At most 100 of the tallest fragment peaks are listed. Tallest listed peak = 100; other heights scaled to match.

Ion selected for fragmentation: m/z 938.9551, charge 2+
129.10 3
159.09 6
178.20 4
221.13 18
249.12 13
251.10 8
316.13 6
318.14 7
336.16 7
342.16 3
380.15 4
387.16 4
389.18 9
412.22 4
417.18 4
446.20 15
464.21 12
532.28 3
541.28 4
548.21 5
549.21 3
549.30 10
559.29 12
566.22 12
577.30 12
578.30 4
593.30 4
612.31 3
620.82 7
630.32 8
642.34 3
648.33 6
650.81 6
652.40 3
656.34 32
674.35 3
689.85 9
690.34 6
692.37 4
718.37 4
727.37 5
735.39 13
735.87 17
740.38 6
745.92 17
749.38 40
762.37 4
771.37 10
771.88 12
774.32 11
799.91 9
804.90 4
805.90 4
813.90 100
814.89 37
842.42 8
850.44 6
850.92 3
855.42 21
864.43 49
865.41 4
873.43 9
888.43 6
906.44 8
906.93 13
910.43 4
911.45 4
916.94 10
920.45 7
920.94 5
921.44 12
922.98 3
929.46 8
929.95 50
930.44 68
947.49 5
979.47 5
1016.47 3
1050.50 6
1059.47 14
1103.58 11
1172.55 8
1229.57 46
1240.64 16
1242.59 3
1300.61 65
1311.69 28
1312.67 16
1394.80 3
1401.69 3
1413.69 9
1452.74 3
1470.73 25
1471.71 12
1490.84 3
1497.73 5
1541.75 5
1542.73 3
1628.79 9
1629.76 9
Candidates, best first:
#1 TFSAGIAGLERHAWETM (confident)
PTMs: none | Molecular formula: C83H125N23O25S | Calculated mass: 1875.8938 Da | Precursor neutral mass: 1875.896 Da
Annotation: 159.09 is Imm-W; 221.13 is a2; 249.12 is b2; 251.10 is y2; 316.13 is internal-WE; 318.14 is b3-H2O; 336.16 is b3; 380.15 is y3; 387.16 is internal-AWE; 389.18 is b4-H2O; 417.18 is internal-WET; 446.20 is b5-H2O; 464.21 is b5; 548.21 is y4-H2O; 549.30 is a6; 559.29 is b6-H2O; 566.22 is y4; 577.30 is b6; 612.31 is b12-NH3 2+; 620.82 is b12 2+; 630.32 is b7-H2O; 648.33 is b7; 650.81 is y11 2+; 656.34 is b13 2+; 735.87 is y13 2+; 740.38 is b14-H2O 2+; 749.38 is b14 2+; 762.37 is y14-H2O 2+; 771.37 is y14 2+; 771.88 is y14 2+ isotope; 774.32 is y6; 804.90 is b15-H2O 2+; 805.90 is y15-H2O 2+; 813.90 is b15 2+; 814.89 is y15 2+; 855.42 is b16-H2O 2+; 864.43 is b16 2+; 888.43 is y16 2+; 929.46 is b10-H2O; 929.95 is precursor-H2O 2+; 930.44 is precursor-H2O 2+ isotope; 947.49 is b10; 1059.47 is y8; 1103.58 is b11; 1172.55 is y9; 1229.57 is y10; 1240.64 is b12; 1300.61 is y11; 1311.69 is b13; 1413.69 is y12; 1470.73 is y13; 1497.73 is b14; 1541.75 is y14; 1628.79 is y15

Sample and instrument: Fragmentation = HCD. The sample consists of synthetic peptides.